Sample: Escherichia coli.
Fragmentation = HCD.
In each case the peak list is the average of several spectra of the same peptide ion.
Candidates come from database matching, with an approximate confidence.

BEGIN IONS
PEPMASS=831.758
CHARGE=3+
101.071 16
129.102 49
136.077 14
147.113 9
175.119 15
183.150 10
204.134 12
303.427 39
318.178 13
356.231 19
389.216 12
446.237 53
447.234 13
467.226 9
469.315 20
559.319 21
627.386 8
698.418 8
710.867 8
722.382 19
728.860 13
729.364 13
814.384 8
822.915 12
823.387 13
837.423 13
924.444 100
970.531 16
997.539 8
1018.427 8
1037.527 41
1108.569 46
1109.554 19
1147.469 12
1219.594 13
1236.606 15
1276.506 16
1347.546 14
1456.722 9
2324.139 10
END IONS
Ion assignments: 147.11 [y1], 204.13 [y2], 318.18 [y3], 389.22 [y4], 446.24 [y5], 559.32 [y6], 722.38 [y7], 837.42 [y8], 924.44 [y9], 1037.53 [y10], 1108.57 [y11], 1236.61 [y12], 356.23 [b4], 469.32 [b5], 627.39 [b7], 698.42 [b8], 1456.72 [b16], 728.86 [b16(2+)], 129.10 [y1-H2O], 1219.59 [y12-NH3], 997.54 [b11-H2O], 101.07 [a2], 136.08 [imm. Y], 447.23 [y5 isotope], 729.36 [b16(2+) isotope], 1109.55 [y11 isotope]
ID: GAKVIGTATSENGAQAISDYLGANGK
Estimated probability: 99%
Also possible: n/a
Elemental formula: C105H173N31O39
Explained intensity: 75%
Bonds covered: 16 of 25